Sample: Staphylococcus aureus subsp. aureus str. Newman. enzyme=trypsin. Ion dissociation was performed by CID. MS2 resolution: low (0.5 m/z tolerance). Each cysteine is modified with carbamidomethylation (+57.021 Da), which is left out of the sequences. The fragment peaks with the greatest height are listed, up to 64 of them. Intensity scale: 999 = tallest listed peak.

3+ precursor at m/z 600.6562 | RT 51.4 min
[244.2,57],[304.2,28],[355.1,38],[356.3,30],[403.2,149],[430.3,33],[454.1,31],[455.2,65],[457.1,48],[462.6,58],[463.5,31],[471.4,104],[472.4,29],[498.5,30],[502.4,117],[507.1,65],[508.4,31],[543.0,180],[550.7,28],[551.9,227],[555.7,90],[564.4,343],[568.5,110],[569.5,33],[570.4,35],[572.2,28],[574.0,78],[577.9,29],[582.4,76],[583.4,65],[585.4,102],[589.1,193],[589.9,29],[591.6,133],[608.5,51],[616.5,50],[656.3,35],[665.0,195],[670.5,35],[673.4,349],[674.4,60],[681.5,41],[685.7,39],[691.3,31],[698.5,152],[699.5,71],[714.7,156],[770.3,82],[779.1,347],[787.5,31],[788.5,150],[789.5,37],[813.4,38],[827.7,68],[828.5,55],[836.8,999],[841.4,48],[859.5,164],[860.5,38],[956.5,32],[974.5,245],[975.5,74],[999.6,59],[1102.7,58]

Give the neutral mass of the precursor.
Multiplying (m/z − 1.00728) by 3 gives a neutral mass of 1798.947 Da.

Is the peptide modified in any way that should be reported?
Negative.

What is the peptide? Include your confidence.
KDEVIIKDADGNVVER [0.99]

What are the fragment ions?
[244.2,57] b2,[304.2,28] y2,[355.1,38] ?,[356.3,30] ?,[403.2,149] y3,[430.3,33] y8++,[454.1,31] ?,[455.2,65] ?,[457.1,48] ?,[462.6,58] ?,[463.5,31] ?,[471.4,104] b8++,[472.4,29] ?,[498.5,30] ?,[502.4,117] y4,[507.1,65] b9++,[508.4,31] ?,[543.0,180] y10-H2O++ or b15+++,[550.7,28] ?,[551.9,227] y10++,[555.7,90] b10-H2O++ or b10-NH3++,[564.4,343] b10++,[568.5,110] ?,[569.5,33] ?,[570.4,35] ?,[572.2,28] ?,[574.0,78] ?,[577.9,29] ?,[582.4,76] ?,[583.4,65] ?,[585.4,102] b5,[589.1,193] ?,[589.9,29] ?,[591.6,133] ?,[608.5,51] y11++,[616.5,50] y5,[656.3,35] ?,[665.0,195] y12++,[670.5,35] a6,[673.4,349] y6,[674.4,60] y6 isotope,[681.5,41] b6-NH3,[685.7,39] ?,[691.3,31] ?,[698.5,152] b6,[699.5,71] ?,[714.7,156] y13++,[770.3,82] ?,[779.1,347] y14++,[787.5,31] ?,[788.5,150] y7,[789.5,37] y7 isotope,[813.4,38] ?,[827.7,68] ?,[828.5,55] ?,[836.8,999] y15++,[841.4,48] ?,[859.5,164] y8,[860.5,38] y8 isotope,[956.5,32] y9-H2O,[974.5,245] y9,[975.5,74] y9 isotope,[999.6,59] ?,[1102.7,58] y10

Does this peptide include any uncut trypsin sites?
The chain stayed uncut after K1 and K7, which makes 2.

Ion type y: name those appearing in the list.
y2, y3, y4, y5, y6, y7, y8, y9, y10, y11, y12, y13, y14 and y15.

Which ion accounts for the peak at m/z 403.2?
m/z: 403.2 | Ion: y3 | Description: the last 3 residues (VER), charge 1+